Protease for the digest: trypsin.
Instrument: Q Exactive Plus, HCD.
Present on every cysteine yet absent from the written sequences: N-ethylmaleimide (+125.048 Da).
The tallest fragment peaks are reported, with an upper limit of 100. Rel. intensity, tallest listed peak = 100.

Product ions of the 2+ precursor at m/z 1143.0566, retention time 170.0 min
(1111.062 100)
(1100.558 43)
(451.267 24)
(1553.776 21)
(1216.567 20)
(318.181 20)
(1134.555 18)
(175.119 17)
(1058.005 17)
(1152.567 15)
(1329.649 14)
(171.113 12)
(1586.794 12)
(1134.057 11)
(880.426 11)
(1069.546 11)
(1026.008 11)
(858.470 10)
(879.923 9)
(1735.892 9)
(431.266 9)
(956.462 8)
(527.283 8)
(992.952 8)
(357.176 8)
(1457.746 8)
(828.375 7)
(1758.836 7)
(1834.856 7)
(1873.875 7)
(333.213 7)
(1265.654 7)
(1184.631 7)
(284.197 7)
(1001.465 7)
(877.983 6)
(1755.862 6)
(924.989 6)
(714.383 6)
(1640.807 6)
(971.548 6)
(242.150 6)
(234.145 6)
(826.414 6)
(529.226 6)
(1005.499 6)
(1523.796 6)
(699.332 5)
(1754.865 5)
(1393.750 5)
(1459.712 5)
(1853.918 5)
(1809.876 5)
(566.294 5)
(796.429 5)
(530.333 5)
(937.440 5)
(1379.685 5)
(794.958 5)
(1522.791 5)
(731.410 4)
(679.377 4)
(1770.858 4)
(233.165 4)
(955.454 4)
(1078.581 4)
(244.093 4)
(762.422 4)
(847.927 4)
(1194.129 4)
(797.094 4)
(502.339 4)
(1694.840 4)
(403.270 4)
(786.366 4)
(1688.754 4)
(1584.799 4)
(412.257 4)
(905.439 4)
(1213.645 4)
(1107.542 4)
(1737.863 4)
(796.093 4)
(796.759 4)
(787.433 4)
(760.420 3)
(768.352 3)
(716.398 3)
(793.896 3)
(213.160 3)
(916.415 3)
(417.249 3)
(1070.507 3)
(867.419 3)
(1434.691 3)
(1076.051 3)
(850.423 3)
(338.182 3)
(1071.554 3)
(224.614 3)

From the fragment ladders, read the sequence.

Given a precursor m/z of 1143.0566 and a charge of 2+, the neutral mass equals 2284.099 Da.

y series, reading in from the C-terminus, initial value water plus a proton (19.018):
y1 175.119: +156.101 = R
y2 338.182: +163.063 = Y
y3 451.267: +113.085 = L/I
y4 566.294: +115.027 = D
y5 679.377: +113.083 = L/I
y6 826.414: +147.037 = M(+15.99)
y7 955.454: +129.040 = E
y9 1216.567: +261.113 = possibly F + N (order not shown)
y10 1329.649: +113.082 = L/I
y11 1457.746: +128.097 = K
y12 1586.794: +129.048 = E
y14 1758.836: +172.042 = possibly D + G (order not shown)
y15 1873.875: +115.039 = D
From the last y ion to the intact peptide (MH+): 411.23 = a stretch of undetermined residues

b ions read from the N-terminal end; the starting point is a proton (1.007):
b2 171.113: +170.106 = possibly A + V, or G + L/I (order not shown)
b3 284.197: +113.084 = L/I
b4 412.257: +128.060 = Q
b5 527.283: +115.026 = D
b7 699.332: +172.049 = possibly D + G (order not shown)
b8 828.375: +129.043 = E
b9 956.462: +128.087 = K
b10 1069.546: +113.084 = L/I
b ion 1459.712: +390.166 = a stretch of undetermined residues
b ion 1834.856: +375.144 = possibly C(+125.05) + F (order not shown)
From: last b ion; to: whole peptide (MH+ - H2O); difference: 432.24 = a stretch of undetermined residues

These singly charged ions give only part of the sequence: {170.106}LQD{172.049}EKL{261.113}EM[Oxidation]LDLYR. I and L are not distinguished.

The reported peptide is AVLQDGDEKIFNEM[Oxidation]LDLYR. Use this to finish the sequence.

The gap of 170.106 is AV, calculated 170.106.
The gap of 172.049 is GD, calculated 172.048.
The gap of 261.113 is FN, calculated 261.111.
Its calculated mass is 2284.105 Da, and the precursor gives 2284.099.

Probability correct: 99%
Annotation: 171.113 b2, 175.119 y1, 284.197 b3, 338.182 y2, 357.176 LQD internal, 412.257 b4, 451.267 y3, 527.283 b5, 566.294 y4, 679.377 y5, 699.332 b7, 793.896 y12^2+, 826.414 y6, 828.375 b8, 847.927 y14-CH4SO^2+, 879.923 y14^2+, 880.426 y14^2+ isotope, 905.439 y15-CH4SO^2+, 937.440 y15^2+, 955.454 y7, 956.462 b9, 992.952 y16-NH3^2+, 1001.465 y16^2+, 1005.499 y8-CH4SO, 1026.008 y17-CH4SO^2+, 1058.005 y17^2+, 1069.546 b10, 1107.542 y18^2+, 1111.062 prec-CH4SO^2+, 1134.057 prec-H2O^2+, 1134.555 prec-NH3^2+, 1152.567 y9-CH4SO, 1216.567 y9, 1265.654 y10-CH4SO, 1329.649 y10, 1393.750 y11-CH4SO, 1457.746 y11, 1459.712 b13, 1522.791 y12-CH4SO, 1523.796 y12-CH4SO isotope, 1586.794 y12, 1694.840 y14-CH4SO, 1758.836 y14, 1770.858 b16-CH4SO, 1809.876 y15-CH4SO, 1834.856 b16, 1873.875 y15